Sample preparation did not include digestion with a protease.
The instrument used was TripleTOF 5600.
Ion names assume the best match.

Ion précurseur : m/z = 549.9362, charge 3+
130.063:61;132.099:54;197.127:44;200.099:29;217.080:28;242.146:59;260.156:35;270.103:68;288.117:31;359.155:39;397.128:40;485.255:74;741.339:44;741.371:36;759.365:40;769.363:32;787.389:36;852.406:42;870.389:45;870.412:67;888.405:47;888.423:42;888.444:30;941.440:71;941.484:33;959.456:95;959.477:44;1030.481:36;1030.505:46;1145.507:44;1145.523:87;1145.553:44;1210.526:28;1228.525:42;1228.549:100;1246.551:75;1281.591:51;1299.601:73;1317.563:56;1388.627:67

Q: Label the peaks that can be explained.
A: b11-H2O = 1228.549, b8 = 959.456, b10 = 1145.523, b11 = 1246.551, y5-H2O = 485.255, b12-H2O = 1299.601, b8-H2O = 941.440, internal ADT-H2O = 270.103, b7-H2O = 870.412, b13 = 1388.627, y2-H2O = 242.146, b12 = 1317.563, y1 = 132.099, b9 = 1030.505, b7 = 888.423, a6 = 759.365, internal TAAD = 359.155, b6 = 787.389, y10-NH3 = 1030.481, y2 = 260.156, b6-H2O = 769.363, internal ADT = 288.117, internal AQ = 200.099, a2 = 217.080

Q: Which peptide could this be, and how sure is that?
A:
1. EDLRSWTAADTAAQI	99%

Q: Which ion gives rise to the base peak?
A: That peak, m/z 1228.549, is b11-H2O: the first 11 residues (EDLRSWTAADT), charge 1+ after loss of water.

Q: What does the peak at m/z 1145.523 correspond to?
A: m/z: 1145.523 | Ion: b10 | Description: the first 10 residues (EDLRSWTAAD), charge 1+